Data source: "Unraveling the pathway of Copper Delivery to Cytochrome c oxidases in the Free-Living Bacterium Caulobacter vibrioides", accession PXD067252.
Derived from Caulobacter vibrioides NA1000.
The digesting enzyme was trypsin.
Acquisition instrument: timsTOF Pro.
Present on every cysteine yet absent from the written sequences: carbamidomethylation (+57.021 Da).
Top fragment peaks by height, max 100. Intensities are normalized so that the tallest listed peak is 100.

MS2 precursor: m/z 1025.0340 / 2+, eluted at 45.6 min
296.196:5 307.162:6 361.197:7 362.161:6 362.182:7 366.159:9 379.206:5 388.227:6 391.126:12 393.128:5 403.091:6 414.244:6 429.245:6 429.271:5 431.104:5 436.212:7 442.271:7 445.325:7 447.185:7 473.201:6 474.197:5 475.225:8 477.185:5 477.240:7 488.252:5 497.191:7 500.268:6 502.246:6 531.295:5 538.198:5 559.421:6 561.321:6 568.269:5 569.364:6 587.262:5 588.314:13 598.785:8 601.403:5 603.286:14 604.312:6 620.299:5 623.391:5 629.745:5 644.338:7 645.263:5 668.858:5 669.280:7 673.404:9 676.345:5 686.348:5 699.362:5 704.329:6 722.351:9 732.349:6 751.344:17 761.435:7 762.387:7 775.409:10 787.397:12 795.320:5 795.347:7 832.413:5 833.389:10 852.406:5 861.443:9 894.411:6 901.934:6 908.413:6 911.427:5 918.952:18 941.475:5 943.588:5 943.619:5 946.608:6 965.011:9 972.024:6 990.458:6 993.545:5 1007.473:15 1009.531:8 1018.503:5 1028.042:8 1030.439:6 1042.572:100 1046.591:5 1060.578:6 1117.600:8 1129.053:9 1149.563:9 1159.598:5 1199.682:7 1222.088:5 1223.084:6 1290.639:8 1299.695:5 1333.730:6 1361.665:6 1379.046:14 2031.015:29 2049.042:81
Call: VLM(+15.99)QDFTGVPAVVDLAAMR
Estimated probability: 0.99
Modified residues: oxidation on M3
Calculated monoisotopic mass: 2048.0435 Da
Explained intensity: 37%
Cleavages seen: 9 of 18
Residues the ladder does not order: V1-L2, M3-Q4, T7-G8, P10-V12, L15-R19
Annotated peaks:
| m/z | ion |
|---|---|
| 1042.572 | y10 |
| 2049.042 | prec |
| 918.952 | y17 2+ |
| 1007.473 | b9 |
| 603.286 | b5 |
| 787.397 | b7-CH4SO |
| 391.126 | int. M(+15.99)QD |
| 775.409 | y7 |
| 833.389 | b7-H2O |
| 908.413 | b8 |
| 561.321 | y5 |
| 990.458 | b9-NH3 |
| 732.349 | b6-H2O |
| 488.252 | b4 |
| 538.198 | int. M(+15.99)QDF |
| 676.345 | y6 |
| 1299.695 | y13 |
| 296.196 | b3-CH4SO |
| 686.348 | b6-CH4SO |